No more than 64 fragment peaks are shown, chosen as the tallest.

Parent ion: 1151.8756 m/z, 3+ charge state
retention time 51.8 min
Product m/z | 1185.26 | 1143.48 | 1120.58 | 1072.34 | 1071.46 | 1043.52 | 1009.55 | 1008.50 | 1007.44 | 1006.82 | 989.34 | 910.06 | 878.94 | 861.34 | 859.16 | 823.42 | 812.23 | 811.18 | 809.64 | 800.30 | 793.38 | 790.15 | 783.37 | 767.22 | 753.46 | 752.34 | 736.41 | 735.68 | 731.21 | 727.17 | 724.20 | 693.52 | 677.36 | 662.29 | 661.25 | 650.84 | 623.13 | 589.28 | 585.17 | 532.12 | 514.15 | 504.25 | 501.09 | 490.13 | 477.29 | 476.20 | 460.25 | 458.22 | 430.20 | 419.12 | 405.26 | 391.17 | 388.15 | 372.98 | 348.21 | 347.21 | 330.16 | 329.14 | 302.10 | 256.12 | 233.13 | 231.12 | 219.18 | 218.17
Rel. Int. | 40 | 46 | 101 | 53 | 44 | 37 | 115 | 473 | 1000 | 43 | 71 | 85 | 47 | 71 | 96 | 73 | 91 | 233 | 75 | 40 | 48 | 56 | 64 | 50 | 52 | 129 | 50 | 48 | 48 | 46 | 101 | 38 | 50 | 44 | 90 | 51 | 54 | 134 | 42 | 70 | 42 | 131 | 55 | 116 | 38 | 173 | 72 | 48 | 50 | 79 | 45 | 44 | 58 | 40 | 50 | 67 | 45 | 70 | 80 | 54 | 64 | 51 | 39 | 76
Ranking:
  STDRYTSPYGGDLGFVTEASDNIPSAYIEEAK (confident)
Elemental formula: C151H225N37O56; Theoretical neutral mass: 3452.5896 Da; Backbone bonds with an ion: 13 of 31; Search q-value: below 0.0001; Protein: Putative peptidyl-prolyl cis-trans isomerase YacD (yacD, P37566); Residues: 191-222; Taxon: Bacillus subtilis; Precursor neutral mass: 3452.605 Da; Stretches of unproven order: S1-R4, Y5-T6, P8-Y9, G10-V16, T17-N22, P24-S25, A31-K32
Peaks accounted for:
1007.44 → y9
1008.50 → y9 13C
811.18 → b7
476.20 → y4
589.28 → y5
504.25 → y9^2+
752.34 → y6
1120.58 → y10
724.20 → b6
859.16 → b16^2+
812.23 → b7 13C
218.17 → y2
823.42 → y7
460.25 → b4
329.14 → y3-H2O
347.21 → y3
783.37 → a7
753.46 → y6 13C
458.22 → y4-H2O
793.38 → b7-H2O
1071.46 → b9
477.29 → y4 13C

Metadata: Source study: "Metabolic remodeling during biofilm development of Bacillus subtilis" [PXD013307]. Species sampled: Bacillus subtilis subsp. subtilis NCIB 3610 = ATCC 6051 = DSM 10. Experimental condition: strain: NCIB 3610; material: pellicle biofilm cells; time: 28 h. Digestion of the proteins employed trypsin. Fragmented using HCD. The fragment scans are low resolution (about ±0.5 m/z).